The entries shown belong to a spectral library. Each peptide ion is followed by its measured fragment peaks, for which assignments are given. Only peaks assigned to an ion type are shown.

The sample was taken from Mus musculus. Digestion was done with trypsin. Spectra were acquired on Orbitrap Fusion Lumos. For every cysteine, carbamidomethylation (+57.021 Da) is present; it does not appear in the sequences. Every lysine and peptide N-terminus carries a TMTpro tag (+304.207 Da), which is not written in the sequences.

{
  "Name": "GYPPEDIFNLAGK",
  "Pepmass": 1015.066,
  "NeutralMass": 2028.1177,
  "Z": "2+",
  "peaks": {"120.0803": [17, "immonium F"], "136.0754": [12, "immonium Y"], "195.1123": [7, "int(PP)"], "262.1179": [7, "int(FN)"], "305.2138": [33, "tag ion"], "324.1551": [10, "int(PPE)"], "342.1286": [22, "int(PED)"], "362.2351": [85, "b1"], "439.1814": [67, "int(PPED)"], "451.3193": [41, "y1"], "497.3033": [73, "a2"], "508.3406": [44, "y2"], "525.2982": [100, "b2"], "552.2659": [24, "int(PPEDI)"], "579.3776": [31, "y3"], "692.4607": [15, "y4"], "699.3319": [9, "int(PPEDIF)"], "806.5048": [11, "y5"], "953.5736": [7, "y6"], "963.4726": [37, "b6"], "1076.5547": [9, "b7"], "1337.6646": [8, "b9"], "1504.8318": [13, "y11"]}
}
Confidence: confident